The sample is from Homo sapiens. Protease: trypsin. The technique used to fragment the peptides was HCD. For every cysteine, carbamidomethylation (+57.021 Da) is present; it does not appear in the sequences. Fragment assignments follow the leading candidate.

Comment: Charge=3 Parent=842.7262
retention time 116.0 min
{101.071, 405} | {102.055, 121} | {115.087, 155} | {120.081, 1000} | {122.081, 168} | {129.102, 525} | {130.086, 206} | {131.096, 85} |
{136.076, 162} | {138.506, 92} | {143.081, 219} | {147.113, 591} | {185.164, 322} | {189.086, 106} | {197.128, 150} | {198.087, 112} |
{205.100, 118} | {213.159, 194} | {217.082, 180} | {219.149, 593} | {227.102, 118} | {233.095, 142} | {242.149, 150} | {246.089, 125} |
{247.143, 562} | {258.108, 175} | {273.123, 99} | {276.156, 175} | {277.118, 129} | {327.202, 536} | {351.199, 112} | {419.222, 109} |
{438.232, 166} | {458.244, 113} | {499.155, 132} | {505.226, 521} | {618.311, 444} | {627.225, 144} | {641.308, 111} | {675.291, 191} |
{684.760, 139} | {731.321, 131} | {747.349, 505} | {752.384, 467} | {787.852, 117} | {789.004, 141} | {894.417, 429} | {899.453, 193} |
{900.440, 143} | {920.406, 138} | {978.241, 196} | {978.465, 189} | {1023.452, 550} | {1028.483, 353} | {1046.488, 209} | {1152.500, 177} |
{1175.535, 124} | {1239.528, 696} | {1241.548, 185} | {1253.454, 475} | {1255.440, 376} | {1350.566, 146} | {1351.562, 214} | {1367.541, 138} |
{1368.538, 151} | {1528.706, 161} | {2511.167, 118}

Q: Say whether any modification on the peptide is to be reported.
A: No, nothing to report.

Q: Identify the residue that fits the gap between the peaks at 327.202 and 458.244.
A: That is a gap of 131.042, so it matches methionine (M) (residue mass 131.040).

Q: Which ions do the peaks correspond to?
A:
- y1+ +K, 147.113
- y2+ +E, 276.156
- y4+ +ND, 505.226
- y5+ +L, 618.311
- y6+ +E, 747.349
- y7+ +F, 894.417
- y8+ +E, 1023.452
- y9+ +E, 1152.500
- y10+ +S, 1239.528
- y16++, 920.406
- b2+ +LV, 213.159
- b3+ +N, 327.202
- b4+ +M, 458.244
- b10+, 1046.488
- y1-H2O+, 129.102
- y1-NH3+, 130.086
- y11-NH3+, 1350.566
- y11-H2O++, 675.291
- b9-H2O+, 900.440
- b10-H2O+, 1028.483
- a2+, 185.164
- int. TS, 189.086
- int. SE, 217.082
- int. QI, 242.149
- int. NM, 246.089
- int. EF, 277.118
- imm(Q), 101.071
- imm(E), 102.055
- imm(F), 120.081
- y11-NH3+ isotope, 1351.562

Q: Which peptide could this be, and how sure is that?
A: LVNMQTSGSQIQSEEFELNDEK
Match confidence: very strong

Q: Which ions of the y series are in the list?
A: y1, y2, y4, y5, y6, y7, y8, y9, y10 and y16.

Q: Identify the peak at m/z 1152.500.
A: Ion: y9+. m/z: 1152.500. Corresponds to the last 9 residues (EEFELNDEK), charge 1+.

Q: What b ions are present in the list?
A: b2, b3, b4 and b10.

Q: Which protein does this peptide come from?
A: Phosphatidylcholine translocator ABCB4 (ABCB4, P21439), residues 627 to 648.